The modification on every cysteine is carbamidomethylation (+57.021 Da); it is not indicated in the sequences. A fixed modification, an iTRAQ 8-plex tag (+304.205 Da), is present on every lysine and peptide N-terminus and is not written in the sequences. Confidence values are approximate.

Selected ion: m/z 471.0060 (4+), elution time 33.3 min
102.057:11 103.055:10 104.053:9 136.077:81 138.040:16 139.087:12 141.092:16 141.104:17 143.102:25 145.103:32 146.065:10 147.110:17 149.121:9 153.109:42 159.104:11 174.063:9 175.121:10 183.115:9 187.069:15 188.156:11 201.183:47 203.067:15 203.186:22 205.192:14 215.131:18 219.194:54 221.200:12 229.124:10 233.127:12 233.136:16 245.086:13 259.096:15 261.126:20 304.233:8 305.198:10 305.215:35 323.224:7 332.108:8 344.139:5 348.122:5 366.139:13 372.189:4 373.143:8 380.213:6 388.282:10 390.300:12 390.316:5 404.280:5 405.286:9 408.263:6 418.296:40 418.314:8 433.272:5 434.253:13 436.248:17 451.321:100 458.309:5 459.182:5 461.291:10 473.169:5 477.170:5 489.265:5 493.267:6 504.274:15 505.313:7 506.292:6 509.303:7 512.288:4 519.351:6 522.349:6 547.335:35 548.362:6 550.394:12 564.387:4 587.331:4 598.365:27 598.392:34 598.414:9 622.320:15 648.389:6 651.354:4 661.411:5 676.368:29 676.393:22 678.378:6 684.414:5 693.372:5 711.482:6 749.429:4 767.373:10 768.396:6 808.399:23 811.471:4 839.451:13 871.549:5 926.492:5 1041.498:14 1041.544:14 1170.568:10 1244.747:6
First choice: IEEYSDEIFK
Conf.: 99%
Formula: C72[13C]14H133N17[15N]2O27
Theoretical neutral mass: 1880.0029 Da
Explained intensity: 30%
Backbone bonds with an ion: 9 of 9
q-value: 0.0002
Neutral mass: 1879.995 Da
Annotated peaks: imm. E = 102.057, imm. Y = 136.077, whole tag = 305.215, a1 = 390.300, b1 = 418.296, y1 = 451.321, a2 = 519.351, b2 = 547.335, y2 = 598.392, a3 = 648.389, b3 = 676.393, y3 = 711.482, b4 = 839.451, b5 = 926.492, b6 = 1041.498, b7 = 1170.568

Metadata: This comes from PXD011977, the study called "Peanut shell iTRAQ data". This sample is of Arachis hypogaea origin. Conditions of this sample: run type: fraction series; material: shell; extract: high-pH reversed-phase peptide fraction; itraq channels: mixed treatment conditions. For digestion, trypsin was used. MS used: TripleTOF 5600.